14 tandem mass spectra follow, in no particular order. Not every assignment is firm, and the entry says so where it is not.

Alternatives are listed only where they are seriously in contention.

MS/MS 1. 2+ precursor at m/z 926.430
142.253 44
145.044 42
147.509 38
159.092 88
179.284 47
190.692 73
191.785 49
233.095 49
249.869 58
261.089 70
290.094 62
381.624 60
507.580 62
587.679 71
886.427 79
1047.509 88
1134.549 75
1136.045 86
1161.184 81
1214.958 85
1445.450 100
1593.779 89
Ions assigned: y10+ 1047.509, y11+ +S 1134.549, b2+ +EM 261.089, a2+ 233.095, Imm-W 159.092
Candidate: EMLWGTSTQLSNDGNAK - low, 60%

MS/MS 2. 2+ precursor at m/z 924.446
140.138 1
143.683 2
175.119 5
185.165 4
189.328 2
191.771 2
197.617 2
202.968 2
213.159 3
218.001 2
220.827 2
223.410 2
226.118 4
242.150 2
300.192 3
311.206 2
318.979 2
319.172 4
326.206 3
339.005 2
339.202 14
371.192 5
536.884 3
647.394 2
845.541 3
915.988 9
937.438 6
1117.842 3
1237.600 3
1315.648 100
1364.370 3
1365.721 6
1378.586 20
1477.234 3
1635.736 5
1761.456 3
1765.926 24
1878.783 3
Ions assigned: y1+ +R 175.119, y3+ +GS 319.172, y8+ 937.438, y11+ +DYY 1378.586, y14+ +SAV 1635.736, b2+ +LV 213.159, b3+ +S 300.192, a2+ 185.165
Candidate: LVSAVDYYFIQDDGSR - high, 90%

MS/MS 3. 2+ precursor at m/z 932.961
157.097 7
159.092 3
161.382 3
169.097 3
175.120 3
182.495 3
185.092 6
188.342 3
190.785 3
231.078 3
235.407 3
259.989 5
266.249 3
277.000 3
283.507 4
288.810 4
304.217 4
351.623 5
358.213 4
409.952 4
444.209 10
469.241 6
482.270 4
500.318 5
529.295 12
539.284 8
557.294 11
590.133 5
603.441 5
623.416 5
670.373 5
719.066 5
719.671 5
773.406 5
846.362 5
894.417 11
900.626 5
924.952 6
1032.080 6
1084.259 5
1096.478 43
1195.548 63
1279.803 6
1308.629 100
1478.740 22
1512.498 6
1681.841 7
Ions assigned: y1+ +R 175.120, y7+ 894.417, y9+ +SD 1096.478, y10+ +V 1195.548, y11+ +I 1308.629, y13+ +GI 1478.740, b2+ +SP 185.092, b5+ +TTG 444.209, b6+ +I 557.294, b7+ +I 670.373, b6-H2O+ 539.284, a2+ 157.097, a6+ 529.295
Candidate: SPTTGIIVSDLTMEMNR - very high, 99%

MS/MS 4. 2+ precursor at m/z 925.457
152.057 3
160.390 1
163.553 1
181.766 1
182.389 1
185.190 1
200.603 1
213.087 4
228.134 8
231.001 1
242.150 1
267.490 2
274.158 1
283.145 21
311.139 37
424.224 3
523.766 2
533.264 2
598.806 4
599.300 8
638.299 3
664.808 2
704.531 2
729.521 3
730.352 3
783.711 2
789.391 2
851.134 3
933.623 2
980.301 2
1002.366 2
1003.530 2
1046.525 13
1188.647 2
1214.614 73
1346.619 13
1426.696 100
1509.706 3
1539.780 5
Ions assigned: y4+ 533.264, y6+ +QQ 789.391, y10+ 1214.614, y12+ +PD 1426.696, y13+ +I 1539.780, b2+ +YF 311.139, b3+ +I 424.224, y10-H2O++ 598.806, y10-NH3++ 599.300, a2+ 283.145, internal PD 213.087, internal LQ 242.150
Candidate: YFIPDPNTLQQEQTR - high, 90%

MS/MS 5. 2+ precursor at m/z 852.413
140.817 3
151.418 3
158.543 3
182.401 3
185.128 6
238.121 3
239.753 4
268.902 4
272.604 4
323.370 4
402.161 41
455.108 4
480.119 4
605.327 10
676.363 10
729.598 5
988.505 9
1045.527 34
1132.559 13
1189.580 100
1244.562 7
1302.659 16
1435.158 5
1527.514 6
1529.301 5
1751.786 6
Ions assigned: y6+ 605.327, y7+ +A 676.363, y11+ 988.505, y12+ +G 1045.527, y13+ +S 1132.559, y14+ +G 1189.580, y15+ +L 1302.659, b4+ 402.161, internal AL 185.128
Candidate: SDQALGSGGPSAASTGNVK - high, 90%

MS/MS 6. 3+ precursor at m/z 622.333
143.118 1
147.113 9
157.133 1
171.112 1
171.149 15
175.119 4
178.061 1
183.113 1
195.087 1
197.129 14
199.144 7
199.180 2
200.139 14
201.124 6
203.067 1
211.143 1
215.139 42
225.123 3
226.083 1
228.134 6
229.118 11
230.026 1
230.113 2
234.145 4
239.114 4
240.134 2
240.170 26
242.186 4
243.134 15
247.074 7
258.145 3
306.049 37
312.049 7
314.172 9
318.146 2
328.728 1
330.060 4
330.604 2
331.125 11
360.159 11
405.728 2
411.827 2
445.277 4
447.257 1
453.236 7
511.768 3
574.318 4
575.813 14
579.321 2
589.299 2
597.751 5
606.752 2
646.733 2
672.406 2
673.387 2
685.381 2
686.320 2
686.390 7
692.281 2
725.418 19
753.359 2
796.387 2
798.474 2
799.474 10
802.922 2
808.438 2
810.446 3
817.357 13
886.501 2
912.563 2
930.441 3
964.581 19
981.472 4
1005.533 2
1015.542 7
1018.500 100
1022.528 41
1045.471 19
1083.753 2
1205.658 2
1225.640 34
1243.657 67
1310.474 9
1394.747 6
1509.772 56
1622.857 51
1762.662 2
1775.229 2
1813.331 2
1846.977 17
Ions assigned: y1+ +K 147.113, y4+ +GIQ 445.277, y5+ +E 574.318, y6+ +V 673.387, y7+ +H 810.446, y7++ 405.728, y9+ +PD 1022.528, y9++ 511.768, y10++ +K 575.813, y12+ +MI 1394.747, y13+ +D 1509.772, y14+ +I 1622.857, y15+++ +I 579.321, b2+ +EI 243.134, y2-NH3+ 258.145, y14-H2O++ 802.922, b2-H2O+ 225.123, b4-H2O+ 453.236, a2+ 215.139, internal IDM 360.159
Candidate: EIIDMIKPDHVEGIQK - very high, 99%

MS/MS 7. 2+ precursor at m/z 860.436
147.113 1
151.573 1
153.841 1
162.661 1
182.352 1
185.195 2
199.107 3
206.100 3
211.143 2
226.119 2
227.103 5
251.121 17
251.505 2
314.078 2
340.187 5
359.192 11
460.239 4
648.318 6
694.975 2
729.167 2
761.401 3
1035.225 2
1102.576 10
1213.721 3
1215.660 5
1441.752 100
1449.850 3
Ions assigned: y1+ +K 147.113, y3+ +PD 359.192, y4+ +T 460.239, y6+ +ST 648.318, y7+ +L 761.401, y10+ +NNL 1102.576, y11+ +L 1215.660, y13+ +PE 1441.752, a2+ 251.121, internal TP 199.107, internal PE 227.103, internal PEL 340.187
Candidate: MFPELNNLLSTTPDK - very high, 99%

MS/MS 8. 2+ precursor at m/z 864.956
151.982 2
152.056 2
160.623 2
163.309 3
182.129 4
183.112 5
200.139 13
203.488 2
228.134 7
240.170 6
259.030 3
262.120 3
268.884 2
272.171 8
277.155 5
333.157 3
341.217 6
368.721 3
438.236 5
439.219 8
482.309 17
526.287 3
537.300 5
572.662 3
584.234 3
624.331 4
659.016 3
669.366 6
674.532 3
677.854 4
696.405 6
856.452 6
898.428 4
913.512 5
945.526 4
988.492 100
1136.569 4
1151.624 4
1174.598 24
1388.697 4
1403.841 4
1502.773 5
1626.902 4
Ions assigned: y10+ 988.492, y12+ +SV 1174.598, y14+ +DV 1388.697, b2+ +QV 228.134, b3+ +I 341.217, b4-H2O+ 438.236, b4-NH3+ 439.219, b5-H2O+ 537.300, b6-H2O+ 624.331, a2+ 200.139, parent-NH3++ 856.452
Candidate: QVIDVSVPESAASADLK - high, 90%

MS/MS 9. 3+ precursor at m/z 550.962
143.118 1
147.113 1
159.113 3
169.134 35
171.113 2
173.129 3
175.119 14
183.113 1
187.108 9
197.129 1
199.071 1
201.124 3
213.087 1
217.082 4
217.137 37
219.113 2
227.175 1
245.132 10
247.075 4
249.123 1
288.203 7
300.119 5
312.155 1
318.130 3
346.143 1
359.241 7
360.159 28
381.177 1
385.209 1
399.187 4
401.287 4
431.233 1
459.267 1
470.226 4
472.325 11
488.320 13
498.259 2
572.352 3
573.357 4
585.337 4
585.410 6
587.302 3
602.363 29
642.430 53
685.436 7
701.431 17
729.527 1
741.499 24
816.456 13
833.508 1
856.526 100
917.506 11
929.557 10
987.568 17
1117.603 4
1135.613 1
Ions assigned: y1+ +R 175.119, y2+ +L 288.203, y3+ +I 401.287, y4+ +S 488.320, y5+ +N 602.363, y6+ +V 701.431, y7+ +D 816.456, y8+ +T 917.506, y10+ +AF 1135.613, b2+ +VS 187.108, b6+ 587.302, y5-NH3+ 585.337, y10-H2O+ 1117.603, b4-H2O+ 399.187, b5-H2O+ 498.259, a2+ 159.113, internal SET-H2O 300.119, internal SET 318.130
Candidate: VSETVAFTDVNSILR - very high, 99%

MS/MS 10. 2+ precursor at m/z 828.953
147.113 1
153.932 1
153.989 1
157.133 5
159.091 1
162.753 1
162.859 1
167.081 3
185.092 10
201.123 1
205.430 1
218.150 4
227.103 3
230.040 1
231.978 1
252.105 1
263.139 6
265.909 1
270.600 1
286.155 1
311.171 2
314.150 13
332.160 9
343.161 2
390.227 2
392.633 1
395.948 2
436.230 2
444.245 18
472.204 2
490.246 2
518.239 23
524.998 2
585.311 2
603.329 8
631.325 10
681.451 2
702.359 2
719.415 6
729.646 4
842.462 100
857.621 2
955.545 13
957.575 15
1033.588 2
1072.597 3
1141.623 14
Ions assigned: y1+ +K 147.113, y2+ +A 218.150, y4+ +PE 444.245, y8+ 842.462, y9+ +I 955.545, y10+ +W 1141.623, b6+ 702.359, y2-NH3+ 201.123, a2+ 157.133, internal PS-H2O 167.081, internal PS 185.092, internal PE 227.103, internal PSF-H2O 314.150, internal PSF 332.160, internal PSFW 518.239, internal PSFWI 631.325, Imm-W 159.091
Candidate: ALPSFWIPSLTPEAK - high, 90%

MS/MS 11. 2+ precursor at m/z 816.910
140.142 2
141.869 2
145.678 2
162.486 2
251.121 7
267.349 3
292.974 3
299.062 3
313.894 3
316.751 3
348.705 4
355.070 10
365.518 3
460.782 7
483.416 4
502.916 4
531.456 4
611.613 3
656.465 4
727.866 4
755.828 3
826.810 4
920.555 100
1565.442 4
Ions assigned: y8+ 920.555, y8++ 460.782, a2+ 251.121
Candidate: MFTSMDPPPVELIR - low, 60%

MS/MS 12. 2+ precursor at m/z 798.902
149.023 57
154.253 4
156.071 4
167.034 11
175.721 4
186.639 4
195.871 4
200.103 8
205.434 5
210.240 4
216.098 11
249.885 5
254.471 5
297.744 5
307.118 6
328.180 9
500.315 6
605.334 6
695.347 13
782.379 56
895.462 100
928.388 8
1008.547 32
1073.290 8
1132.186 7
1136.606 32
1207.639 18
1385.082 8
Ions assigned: y5+ 695.347, y6+ +S 782.379, y7+ +L 895.462, y8+ +I 1008.547, y9+ +Q 1136.606, y10+ +A 1207.639, internal QA 200.103, internal SQ 216.098
Candidate: SSSQAQILSTQYQR - high, 90%

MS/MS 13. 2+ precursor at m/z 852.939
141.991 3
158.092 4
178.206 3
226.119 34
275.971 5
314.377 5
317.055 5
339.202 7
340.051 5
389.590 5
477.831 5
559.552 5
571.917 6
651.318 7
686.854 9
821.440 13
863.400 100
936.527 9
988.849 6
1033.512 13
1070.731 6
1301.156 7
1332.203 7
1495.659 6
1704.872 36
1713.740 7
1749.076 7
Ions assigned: y6+ 651.318, y8+ +PD 863.400, y10+ +AV 1033.512, y1-NH3+ 158.092, parent+ 1704.872, internal PQL 339.202
Candidate: GLYPQLAVPDAFNSGR - low, 60%

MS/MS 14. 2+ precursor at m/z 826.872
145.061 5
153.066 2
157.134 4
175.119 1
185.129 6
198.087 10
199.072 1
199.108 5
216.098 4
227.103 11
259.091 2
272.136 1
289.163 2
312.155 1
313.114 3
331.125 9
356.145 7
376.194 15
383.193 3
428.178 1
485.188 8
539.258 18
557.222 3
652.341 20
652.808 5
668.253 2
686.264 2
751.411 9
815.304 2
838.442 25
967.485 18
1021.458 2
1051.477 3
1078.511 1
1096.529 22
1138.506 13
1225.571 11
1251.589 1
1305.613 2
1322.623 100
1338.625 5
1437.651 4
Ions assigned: y1+ +R 175.119, y2+ +N 289.163, y3+ +S 376.194, y4+ +Y 539.258, y5+ +L 652.341, y6+ +V 751.411, y7+ +S 838.442, y8+ +E 967.485, y9+ +E 1096.529, y10+ +E 1225.571, y11+ +P 1322.623, y12+ +D 1437.651, b2+ +GS 145.061, b3+ +A 216.098, b4+ +D 331.125, b5+ +P 428.178, b6+ +E 557.222, b7+ +E 686.264, b8+ +E 815.304, y2-NH3+ 272.136, y9-H2O+ 1078.511, y11-H2O++ 652.808, b3-H2O+ 198.087, b4-H2O+ 313.114, b7-H2O+ 668.253, internal PE-CO 199.108, internal PE 227.103, internal EE 259.091, internal PEE 356.145, internal PEEE 485.188
Candidate: GSADPEEESVLYSNR - very high, 99%

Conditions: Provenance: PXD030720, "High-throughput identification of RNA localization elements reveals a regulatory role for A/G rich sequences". The biological source of the sample is Mus musculus. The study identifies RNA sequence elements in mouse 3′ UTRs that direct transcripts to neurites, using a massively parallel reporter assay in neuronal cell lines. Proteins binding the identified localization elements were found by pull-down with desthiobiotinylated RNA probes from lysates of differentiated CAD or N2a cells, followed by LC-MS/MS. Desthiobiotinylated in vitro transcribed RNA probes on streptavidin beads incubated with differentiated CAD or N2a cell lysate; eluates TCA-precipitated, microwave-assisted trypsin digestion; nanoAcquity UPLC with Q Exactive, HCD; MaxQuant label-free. The proteins had been digested by trypsin. Which instrument? Q Exactive HF. Multiply charged fragments may be listed at their singly charged m/z, since the data were charge-deconvoluted.